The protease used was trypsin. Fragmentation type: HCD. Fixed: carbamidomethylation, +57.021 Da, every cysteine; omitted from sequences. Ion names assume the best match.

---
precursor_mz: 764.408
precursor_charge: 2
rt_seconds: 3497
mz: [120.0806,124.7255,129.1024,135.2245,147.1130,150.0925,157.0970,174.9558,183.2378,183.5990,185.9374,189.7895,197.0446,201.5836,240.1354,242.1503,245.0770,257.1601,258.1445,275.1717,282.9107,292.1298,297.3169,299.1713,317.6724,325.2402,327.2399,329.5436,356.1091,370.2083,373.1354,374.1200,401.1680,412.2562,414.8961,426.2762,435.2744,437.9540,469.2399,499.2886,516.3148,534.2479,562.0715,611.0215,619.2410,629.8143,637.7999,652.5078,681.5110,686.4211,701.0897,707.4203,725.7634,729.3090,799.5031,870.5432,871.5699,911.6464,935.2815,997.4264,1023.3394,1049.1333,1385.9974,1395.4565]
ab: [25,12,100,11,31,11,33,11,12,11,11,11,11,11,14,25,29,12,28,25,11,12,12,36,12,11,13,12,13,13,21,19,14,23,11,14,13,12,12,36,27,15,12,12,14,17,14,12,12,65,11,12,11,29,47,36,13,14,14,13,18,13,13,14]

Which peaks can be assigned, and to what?
  147.11 y1 +K
  275.17 y2 +Q
  516.31 y4 +QL
  686.42 y6 +GI
  799.50 y7 +L
  870.54 y8 +A
  157.10 b1 +(carb)-I
  401.17 b3 +ED
  729.31 b6 +EQA
  257.16 y2-H2O
  499.29 y4-NH3
  129.10 a1
  258.14 a2
  242.15 internal ALG
  299.17 internal GIQ
  356.11 internal EDE-H2O
  370.21 internal QLQ
  373.14 internal DEQ
  374.12 internal EDE
  412.26 internal LGIQ

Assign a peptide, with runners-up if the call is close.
{"(carb)-IEDEQALGIQLQK": 0.99}

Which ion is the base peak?
Ion a1 is the peak at m/z 129.1024: the first residue (I), charge 1+, minus CO.

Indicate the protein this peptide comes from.
Myosin-2 (MYH2, Q9UKX2), residues 1100 to 1112.